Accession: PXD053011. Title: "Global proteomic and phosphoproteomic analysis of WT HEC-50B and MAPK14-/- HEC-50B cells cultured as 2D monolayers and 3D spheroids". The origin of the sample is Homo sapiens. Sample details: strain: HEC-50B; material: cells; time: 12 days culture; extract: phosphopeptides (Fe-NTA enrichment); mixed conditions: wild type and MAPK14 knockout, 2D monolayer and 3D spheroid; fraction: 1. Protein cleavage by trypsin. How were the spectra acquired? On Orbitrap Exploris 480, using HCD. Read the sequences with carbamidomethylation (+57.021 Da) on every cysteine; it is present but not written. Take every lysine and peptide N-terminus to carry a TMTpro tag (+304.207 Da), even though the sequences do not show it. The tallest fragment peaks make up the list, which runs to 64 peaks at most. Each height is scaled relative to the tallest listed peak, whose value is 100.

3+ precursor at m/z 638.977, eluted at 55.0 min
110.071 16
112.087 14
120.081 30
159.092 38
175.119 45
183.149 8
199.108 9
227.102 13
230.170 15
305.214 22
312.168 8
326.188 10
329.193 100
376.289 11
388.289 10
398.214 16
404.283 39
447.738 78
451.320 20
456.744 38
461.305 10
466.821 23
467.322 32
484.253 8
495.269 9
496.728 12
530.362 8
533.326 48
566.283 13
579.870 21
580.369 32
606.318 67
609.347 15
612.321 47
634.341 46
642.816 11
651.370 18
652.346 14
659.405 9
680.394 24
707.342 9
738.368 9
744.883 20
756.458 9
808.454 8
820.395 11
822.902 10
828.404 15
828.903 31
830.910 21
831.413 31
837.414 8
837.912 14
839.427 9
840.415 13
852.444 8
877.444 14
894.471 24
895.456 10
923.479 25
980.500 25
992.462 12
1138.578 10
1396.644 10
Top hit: VEFQDGWPRS[Phospho]PGR
Estimated confidence: 99%
Modified residues: phosphorylation on S10 | Formula: C76[13C]7H125N22[15N]2O26P | Monoisotopic mass: 1913.9110 Da | Backbone bonds with an ion: 8 of 12 | Protein: Signal-induced proliferation-associated 1-like protein 3 (SIPA1L3, O60292) | Position in protein: 149-161 | Taxon: Homo sapiens | Cleavage: one end was not made by the enzyme | Residues whose order the peaks leave open: W7-S10, P11-G12
Peak assignments:
m/z 112.09: imm. R-NH3
m/z 120.08: imm. F
m/z 159.09: imm. W
m/z 175.12: y1
m/z 305.21: cleaved tag
m/z 312.17: y3-NH3
m/z 326.19: y6-H3PO4++
m/z 329.19: y3
m/z 376.29: a1
m/z 398.21: y4-H3PO4
m/z 404.28: b1
m/z 447.74: y8-H3PO4++
m/z 496.73: y8++
m/z 533.33: b2
m/z 606.32: parent-H3PO4+++
m/z 642.82: y11-H3PO4++
m/z 651.37: y6-H3PO4
m/z 680.39: b3
m/z 707.34: y12-H3PO4++
m/z 744.88: b10-H3PO4++
m/z 808.45: b4
m/z 894.47: y8-H3PO4
m/z 923.48: b5
m/z 980.50: b6